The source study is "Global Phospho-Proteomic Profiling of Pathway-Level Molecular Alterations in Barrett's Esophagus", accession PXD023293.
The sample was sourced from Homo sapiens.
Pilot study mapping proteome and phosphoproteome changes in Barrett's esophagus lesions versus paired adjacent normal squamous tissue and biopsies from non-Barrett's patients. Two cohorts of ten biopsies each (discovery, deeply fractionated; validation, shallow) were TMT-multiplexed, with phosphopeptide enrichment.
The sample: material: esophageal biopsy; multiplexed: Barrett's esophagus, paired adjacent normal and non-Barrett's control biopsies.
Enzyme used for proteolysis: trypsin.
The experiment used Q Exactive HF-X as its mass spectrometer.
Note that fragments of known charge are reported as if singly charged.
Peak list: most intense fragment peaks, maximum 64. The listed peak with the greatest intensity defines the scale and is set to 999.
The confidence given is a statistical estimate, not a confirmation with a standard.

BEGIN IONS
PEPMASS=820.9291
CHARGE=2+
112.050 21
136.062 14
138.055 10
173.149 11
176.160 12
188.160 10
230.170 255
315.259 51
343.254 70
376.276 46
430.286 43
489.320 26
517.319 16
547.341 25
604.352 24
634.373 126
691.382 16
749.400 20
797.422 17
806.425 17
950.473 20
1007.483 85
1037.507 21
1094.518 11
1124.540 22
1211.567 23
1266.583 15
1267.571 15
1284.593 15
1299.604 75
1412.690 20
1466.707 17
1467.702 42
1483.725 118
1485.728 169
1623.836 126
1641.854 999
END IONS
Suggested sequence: (+229.16)-LSSSSSNDSGNK(+229.16)
Estimated confidence: confident, 99%
Molecular formula: C60[13C]8H115N17[15N]2O27 | Calculated mass: 1639.8419 Da | Intensity explained: 34% | Bonds covered: 9 of 11
Assignments: 230.170 whole tag, 634.373 y4+, 1007.483 b8+, 343.254 b1+, 315.259 a1+, 376.276 y1+, 430.286 b2+, 489.320 a3+, 547.341 y3+, 604.352 b4+, 1211.567 y10+, 1124.540 y9+, 1037.507 y8+, 950.473 y7+, 749.400 y5+, 517.319 b3+, 691.382 b5+, 1094.518 b9+